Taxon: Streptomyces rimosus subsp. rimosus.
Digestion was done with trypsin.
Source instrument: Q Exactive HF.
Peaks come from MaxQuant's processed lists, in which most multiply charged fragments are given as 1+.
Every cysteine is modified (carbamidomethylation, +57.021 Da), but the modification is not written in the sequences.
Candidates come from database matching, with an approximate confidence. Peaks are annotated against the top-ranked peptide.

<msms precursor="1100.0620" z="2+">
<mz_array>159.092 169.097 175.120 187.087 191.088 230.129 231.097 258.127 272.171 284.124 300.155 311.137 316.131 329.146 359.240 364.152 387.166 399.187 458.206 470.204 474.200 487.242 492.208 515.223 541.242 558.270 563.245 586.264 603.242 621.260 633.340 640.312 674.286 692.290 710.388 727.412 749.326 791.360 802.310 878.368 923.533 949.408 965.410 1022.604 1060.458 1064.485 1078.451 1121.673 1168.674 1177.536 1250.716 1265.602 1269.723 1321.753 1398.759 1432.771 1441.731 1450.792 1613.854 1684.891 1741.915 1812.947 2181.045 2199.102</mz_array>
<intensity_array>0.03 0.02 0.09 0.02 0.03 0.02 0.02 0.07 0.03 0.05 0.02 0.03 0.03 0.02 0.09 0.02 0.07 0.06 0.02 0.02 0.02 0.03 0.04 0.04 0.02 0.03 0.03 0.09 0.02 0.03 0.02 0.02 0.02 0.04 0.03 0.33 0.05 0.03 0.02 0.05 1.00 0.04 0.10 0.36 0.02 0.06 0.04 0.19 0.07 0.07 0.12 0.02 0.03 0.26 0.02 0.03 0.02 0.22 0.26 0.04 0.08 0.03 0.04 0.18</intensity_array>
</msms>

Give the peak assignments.
y1+ +R 175.120; y3+ +LA 359.240; y7+ 727.412; y9+ +PV 923.533; y10+ +V 1022.604; y11+ +V 1121.673; y12+ +E 1250.716; y13+ +A 1321.753; y14+ +E 1450.792; y15+ +Y 1613.854; y16+ +A 1684.891; y17+ +G 1741.915; y18+ +A 1812.947; b2+ +AW 258.127; b3+ +E 387.166; b4+ +A 458.206; b5+ +G 515.223; b6+ +A 586.264; b7+ +Y 749.326; b8+ +E 878.368; b9+ +A 949.408; b10+ +E 1078.451; y7-NH3+ 710.388; y14-H2O+ 1432.771; a2+ 230.129; a6+ 558.270; parent+ 2199.102; internal AEV 300.155; internal WE 316.131; internal EAGA 329.146; internal AYE 364.152; W immonium 159.092

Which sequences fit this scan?
* AWEAGAYEAEVVPVPGVDLAR [almost certain]

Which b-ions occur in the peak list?
b2, b3, b4, b5, b6, b7, b8, b9 and b10.

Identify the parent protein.
Probable acetyl-CoA acetyltransferase (paaJ2, A0ABY3YW05), residues 206 to 226.

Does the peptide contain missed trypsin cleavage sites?
None were missed.

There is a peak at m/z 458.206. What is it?
It is b4+ at m/z 458.206: the first 4 residues (AWEA), charge 1+.